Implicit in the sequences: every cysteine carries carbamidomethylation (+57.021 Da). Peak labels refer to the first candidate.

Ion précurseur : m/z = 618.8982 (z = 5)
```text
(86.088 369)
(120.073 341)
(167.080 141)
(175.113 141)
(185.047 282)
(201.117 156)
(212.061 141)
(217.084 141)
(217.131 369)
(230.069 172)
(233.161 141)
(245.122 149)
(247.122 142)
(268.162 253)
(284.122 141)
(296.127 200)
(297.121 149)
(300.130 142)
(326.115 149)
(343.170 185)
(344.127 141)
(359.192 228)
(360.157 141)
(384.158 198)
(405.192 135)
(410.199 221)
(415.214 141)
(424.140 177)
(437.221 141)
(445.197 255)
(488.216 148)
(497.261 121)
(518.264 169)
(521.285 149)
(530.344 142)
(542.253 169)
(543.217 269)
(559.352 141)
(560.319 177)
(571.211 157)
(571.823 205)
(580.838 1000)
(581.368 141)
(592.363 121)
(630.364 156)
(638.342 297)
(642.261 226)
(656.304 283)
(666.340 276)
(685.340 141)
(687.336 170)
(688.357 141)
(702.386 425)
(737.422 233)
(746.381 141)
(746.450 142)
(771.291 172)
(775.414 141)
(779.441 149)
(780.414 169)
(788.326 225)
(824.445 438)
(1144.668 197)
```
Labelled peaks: {"y6": 780.41, "y10^2": 580.84, "y11^2": 638.34, "y12^2": 702.39, "y14^2": 824.45, "b8": 788.33, "y2-NH3": 245.12, "y10-H2O^2": 571.82, "b4-H2O": 326.12, "b5-NH3": 424.14, "b6-NH3": 571.21, "b7-NH3": 642.26, "b8-NH3": 771.29, "internal SELD": 445.20, "internal PFQD": 488.22, "internal PFQDPA": 656.30}
Candidate: DGGNPFAEPSELDNPFQDPAVIQHRPSR - low

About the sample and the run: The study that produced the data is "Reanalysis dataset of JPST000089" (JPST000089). Material from Homo sapiens was analysed. Experimental condition: strain: TIG-120; material: dermal fibroblast cells. Peptides were produced with trypsin as the protease. Note that the instrument was TripleTOF 5600.